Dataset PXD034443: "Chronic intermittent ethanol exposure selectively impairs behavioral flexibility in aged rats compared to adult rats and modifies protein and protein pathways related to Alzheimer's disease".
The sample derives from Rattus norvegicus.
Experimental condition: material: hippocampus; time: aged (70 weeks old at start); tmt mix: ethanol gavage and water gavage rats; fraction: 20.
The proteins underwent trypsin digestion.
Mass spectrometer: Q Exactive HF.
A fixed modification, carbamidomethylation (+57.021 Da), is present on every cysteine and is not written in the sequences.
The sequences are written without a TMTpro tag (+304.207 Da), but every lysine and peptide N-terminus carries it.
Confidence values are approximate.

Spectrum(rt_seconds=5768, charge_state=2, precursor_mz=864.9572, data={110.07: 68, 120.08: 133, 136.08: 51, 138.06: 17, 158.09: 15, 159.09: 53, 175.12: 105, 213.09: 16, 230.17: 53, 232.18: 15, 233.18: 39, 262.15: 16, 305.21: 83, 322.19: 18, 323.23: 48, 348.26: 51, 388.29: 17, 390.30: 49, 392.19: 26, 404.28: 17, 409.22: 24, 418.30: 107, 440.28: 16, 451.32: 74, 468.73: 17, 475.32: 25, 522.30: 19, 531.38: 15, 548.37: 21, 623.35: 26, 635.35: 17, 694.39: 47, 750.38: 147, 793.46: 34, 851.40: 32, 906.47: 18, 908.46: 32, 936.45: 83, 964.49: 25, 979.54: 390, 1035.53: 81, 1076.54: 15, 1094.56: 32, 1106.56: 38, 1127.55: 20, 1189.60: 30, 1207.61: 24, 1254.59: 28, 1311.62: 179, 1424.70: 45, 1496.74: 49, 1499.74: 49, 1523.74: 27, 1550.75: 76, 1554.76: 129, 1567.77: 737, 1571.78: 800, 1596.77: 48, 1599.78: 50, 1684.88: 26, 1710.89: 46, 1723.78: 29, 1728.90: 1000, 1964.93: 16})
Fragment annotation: 175.12 = y1, 262.15 = y2, 409.22 = y3, 522.30 = y4, 623.35 = y5, 694.39 = y6, 793.46 = y7, 979.54 = y8, 1094.56 = y9, 1254.59 = y10, 1311.62 = y11, 418.30 = b1, 475.32 = b2, 635.35 = b3, 750.38 = b4, 936.45 = b5, 1035.53 = b6, 1106.56 = b7, 1207.61 = b8, 158.09 = y1-NH3, 392.19 = y3-NH3, 1189.60 = b8-H2O, 390.30 = a1, 908.46 = a5, 1728.90 = precursor, 120.08 = imm F, 159.09 = imm W, 305.21 = tag ion
Ranking: {"LGCDWVATIFSR": "confident"}
Modified residues: only the fixed ones | Chemical formula: C72[13C]7H122N18[15N]2O21S | Share of listed intensity explained: 50% | Backbone bonds with an ion: 11 of 11